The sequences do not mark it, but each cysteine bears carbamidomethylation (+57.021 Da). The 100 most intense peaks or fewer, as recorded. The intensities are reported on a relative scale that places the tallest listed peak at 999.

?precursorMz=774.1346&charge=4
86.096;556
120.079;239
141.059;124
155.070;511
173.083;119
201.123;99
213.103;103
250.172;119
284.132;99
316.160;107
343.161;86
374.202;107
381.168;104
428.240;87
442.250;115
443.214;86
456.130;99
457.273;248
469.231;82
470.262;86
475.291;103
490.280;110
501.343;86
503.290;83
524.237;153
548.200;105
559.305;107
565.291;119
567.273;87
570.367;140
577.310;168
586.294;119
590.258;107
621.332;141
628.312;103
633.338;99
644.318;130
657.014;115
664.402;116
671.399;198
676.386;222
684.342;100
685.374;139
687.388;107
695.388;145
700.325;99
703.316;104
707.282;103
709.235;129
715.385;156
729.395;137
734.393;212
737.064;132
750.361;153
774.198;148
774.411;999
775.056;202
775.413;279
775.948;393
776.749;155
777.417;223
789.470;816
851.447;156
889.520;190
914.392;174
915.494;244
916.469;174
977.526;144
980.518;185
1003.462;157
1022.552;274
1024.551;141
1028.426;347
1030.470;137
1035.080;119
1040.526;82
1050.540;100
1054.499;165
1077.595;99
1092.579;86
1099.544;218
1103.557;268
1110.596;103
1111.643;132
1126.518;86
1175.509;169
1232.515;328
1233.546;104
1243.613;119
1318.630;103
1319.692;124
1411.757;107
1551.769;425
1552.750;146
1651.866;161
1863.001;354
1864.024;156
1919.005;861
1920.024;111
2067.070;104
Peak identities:
mz,ion
664.402,y6
490.280,y9^2
1110.596,y10
1651.866,y15
621.332,y17^3
1919.005,y18
469.231,b5
914.392,b9
1028.426,b10
1175.509,b11
1232.515,b12
201.123,y2-NH3
1092.579,y10-H2O
1024.551,y19-H2O^2
86.096,immonium L/I
120.079,immonium F
1920.024,y18 13C
Potential peptides:
- VGSPQDDNTNFGPLVSFAHMESVLGYIAK	90%
Formula: C138H209N35O44S
Error: +5.8 ppm
Bonds covered: 9 of 28
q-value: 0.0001
Source protein: Betaine aldehyde dehydrogenase (betB, A0A5E6XJ28)
Measured neutral mass: 3092.509 Da
Stretches of unproven order: V1-Q5, D6-T9, P13-L14, V15-H19, E21-V23, L24-K29

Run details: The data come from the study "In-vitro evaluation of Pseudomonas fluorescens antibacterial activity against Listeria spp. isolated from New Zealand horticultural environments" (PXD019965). Sample origin: Pseudomonas fluorescens. The sample: material: cells; medium: BHI broth; time: 24 h growth; extract: whole-cell lysate, tryptic digest. The proteins underwent trypsin digestion. Measured on TripleTOF 6600.